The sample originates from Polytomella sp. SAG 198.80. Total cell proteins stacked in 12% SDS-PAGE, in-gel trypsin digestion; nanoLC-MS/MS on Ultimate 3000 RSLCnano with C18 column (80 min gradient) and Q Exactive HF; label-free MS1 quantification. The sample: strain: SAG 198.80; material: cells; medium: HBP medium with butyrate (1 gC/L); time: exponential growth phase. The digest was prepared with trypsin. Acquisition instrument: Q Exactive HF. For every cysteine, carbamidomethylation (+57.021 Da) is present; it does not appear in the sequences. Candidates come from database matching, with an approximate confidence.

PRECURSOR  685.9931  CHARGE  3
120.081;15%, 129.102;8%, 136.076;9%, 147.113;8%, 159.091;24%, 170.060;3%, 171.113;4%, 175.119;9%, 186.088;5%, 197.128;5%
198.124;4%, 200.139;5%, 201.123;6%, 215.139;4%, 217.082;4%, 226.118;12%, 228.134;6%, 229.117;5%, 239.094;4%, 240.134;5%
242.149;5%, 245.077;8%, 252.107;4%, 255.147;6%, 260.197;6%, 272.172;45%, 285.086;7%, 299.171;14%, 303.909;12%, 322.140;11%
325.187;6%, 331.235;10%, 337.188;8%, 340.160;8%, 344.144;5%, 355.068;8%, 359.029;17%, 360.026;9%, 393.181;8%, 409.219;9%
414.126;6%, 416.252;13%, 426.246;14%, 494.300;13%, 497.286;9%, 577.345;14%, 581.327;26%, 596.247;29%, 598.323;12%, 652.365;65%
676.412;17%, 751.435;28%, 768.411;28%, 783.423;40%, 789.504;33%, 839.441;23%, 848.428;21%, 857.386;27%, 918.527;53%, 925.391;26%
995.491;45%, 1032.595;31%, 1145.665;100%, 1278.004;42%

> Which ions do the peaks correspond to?
652.37 y6
751.44 y7
857.39 b8-H2O
581.33 y5
159.09 W immonium
299.17 b3
494.30 y4
322.14 internal-ASY
331.24 y3
136.08 Y immonium
129.10 y1-H2O
147.11 y1
260.20 y2
186.09 b2
344.14 internal-DEV

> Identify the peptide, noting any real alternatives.
QGLMTQSEWDEVASYALK - near certain

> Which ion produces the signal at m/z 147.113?
m/z 147.113 represents y1, namely the last residue (K), charge 1+.

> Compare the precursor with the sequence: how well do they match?
Theory gives m/z 685.9946; the error is then -2.2 ppm.